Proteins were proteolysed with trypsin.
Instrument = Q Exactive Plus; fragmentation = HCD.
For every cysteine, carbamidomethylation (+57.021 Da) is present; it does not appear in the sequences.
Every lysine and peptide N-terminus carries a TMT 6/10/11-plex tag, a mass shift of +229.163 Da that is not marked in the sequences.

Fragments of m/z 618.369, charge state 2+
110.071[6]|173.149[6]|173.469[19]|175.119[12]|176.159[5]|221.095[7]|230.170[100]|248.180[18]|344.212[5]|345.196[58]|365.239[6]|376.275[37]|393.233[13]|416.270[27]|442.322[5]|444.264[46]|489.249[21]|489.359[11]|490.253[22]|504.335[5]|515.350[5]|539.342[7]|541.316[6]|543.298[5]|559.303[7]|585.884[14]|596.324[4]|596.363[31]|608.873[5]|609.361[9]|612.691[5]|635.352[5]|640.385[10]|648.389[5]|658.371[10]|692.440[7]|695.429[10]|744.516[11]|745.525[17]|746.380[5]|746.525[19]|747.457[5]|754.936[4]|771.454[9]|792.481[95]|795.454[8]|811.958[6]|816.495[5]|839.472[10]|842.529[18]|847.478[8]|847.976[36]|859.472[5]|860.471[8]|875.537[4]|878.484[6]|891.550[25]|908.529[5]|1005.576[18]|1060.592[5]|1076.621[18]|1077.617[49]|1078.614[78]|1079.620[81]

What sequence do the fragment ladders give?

The neutral mass is 1234.723 Da for the 2+ precursor at m/z 618.369.

Start at 19.018 (water plus a proton) and follow the y series from the C-terminus:
y1 376.275: +357.257 = K(+229.16)
y2 539.342: +163.067 = Y
y3 596.363: +57.021 = G
y4 695.429: +99.066 = V
y5 792.481: +97.052 = P
y6 891.550: +99.069 = V
Delta (MH+ - last y): 344.18 = D with the terminal +229.16

b series, read from the N-terminus, beginning at a proton (1.007):
b1 345.196: +344.189 = D with the terminal +229.16
b2 444.264: +99.068 = V
b3 541.316: +97.052 = P
b4 640.385: +99.069 = V
b6 860.471: +220.086 = perhaps G + Y (order unknown)
MH+ minus water minus the last b ion: 357.25 = K(+229.16)

DVPVGYK is the matched peptide, and its calculated mass is 1234.733 Da.

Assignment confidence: 99%
Fragment matches:
m/z 230.17: cleaved tag
m/z 345.20: b1
m/z 376.28: y1
m/z 416.27: a2
m/z 444.26: b2
m/z 539.34: y2
m/z 541.32: b3
m/z 596.36: y3
m/z 609.36: precursor-H2O++
m/z 640.39: b4
m/z 695.43: y4
m/z 792.48: y5
m/z 860.47: b6
m/z 891.55: y6